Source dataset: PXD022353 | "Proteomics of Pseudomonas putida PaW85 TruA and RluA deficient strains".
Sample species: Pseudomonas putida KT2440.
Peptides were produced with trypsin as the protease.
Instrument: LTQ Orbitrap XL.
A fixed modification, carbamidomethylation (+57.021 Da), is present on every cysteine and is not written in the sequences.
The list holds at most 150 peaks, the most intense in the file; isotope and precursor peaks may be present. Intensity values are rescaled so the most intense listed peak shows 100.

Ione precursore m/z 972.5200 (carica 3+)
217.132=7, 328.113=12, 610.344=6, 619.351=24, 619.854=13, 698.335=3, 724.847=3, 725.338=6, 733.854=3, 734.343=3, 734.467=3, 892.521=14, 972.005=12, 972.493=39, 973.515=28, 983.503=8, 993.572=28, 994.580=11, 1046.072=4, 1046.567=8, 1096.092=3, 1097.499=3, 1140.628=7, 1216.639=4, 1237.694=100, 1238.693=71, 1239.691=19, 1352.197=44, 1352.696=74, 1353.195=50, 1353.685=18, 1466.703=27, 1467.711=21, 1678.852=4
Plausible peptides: {"LVPDDWVTRLPNNSAPFTSATVFIVR": 0.90}
Cleavages seen: 5 of 25
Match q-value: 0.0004
Protein: Sulfate ABC transporter (sbp-I, Q88EZ5)
Position in protein: 99-124
Species: Pseudomonas putida
Measured neutral mass: 2914.538 Da
Stretches of unproven order: L1-V2, P3-V7, T8-A15, P16-F17, S19-R26
Annotated peaks: y11 at 1237.694; y24++ 13C at 1352.696; y11 13C at 1238.693; y24++ 13C2 at 1353.195; y24++ at 1352.197; y9 at 993.572; y11++ at 619.351; y11 13C2 at 1239.691; y24++ 13C3 at 1353.685; y8 at 892.521; y11++ 13C at 619.854; internal PDD at 328.113; y9 13C at 994.580; y19++ 13C at 1046.567; y11-H2O++ at 610.344; b15 at 1678.852; y19++ at 1046.072